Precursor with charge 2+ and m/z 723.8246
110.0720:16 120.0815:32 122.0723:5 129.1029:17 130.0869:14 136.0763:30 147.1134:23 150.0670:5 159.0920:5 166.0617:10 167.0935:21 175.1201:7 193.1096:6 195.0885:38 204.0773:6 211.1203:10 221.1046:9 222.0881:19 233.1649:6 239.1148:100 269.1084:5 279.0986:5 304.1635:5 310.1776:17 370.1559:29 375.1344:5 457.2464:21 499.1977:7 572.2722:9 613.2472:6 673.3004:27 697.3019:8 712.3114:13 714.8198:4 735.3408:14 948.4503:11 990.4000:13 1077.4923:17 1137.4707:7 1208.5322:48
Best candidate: THMENVYDFYK
How sure: 0.99
Modified residues: none
Molecular formula: C66H91N15O20S
Mass error: +4.2 ppm
Explained intensity: 79%
Protein match: Hydroxymethylglutaryl-CoA synthase, mitochondrial (HMGCS2, P54868)
Location: 233-243
Taxon: Homo sapiens
Precursor neutral mass: 1445.635 Da
Fragment matches: 110.0720 is immonium H; 120.0815 is immonium F; 129.1029 is y1-H2O; 130.0869 is y1-NH3; 136.0763 is immonium Y; 147.1134 is y1; 211.1203 is a2; 221.1046 is b2-H2O; 239.1148 is b2; 269.1084 is int HM; 279.0986 is int YD; 310.1776 is y2; 370.1559 is b3; 375.1344 is int MEN; 457.2464 is y3; 499.1977 is b4; 572.2722 is y4; 613.2472 is b5; 673.3004 is y10^2+; 712.3114 is b6; 714.8198 is parent-H2O^2+; 735.3408 is y5; 948.4503 is y7; 990.4000 is b8; 1077.4923 is y8; 1137.4707 is b9; 1208.5322 is y9

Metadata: Sample source (organism): Homo sapiens. Experimental condition: method: Q Exactive, LC-MS/MS. Ion dissociation was performed by HCD.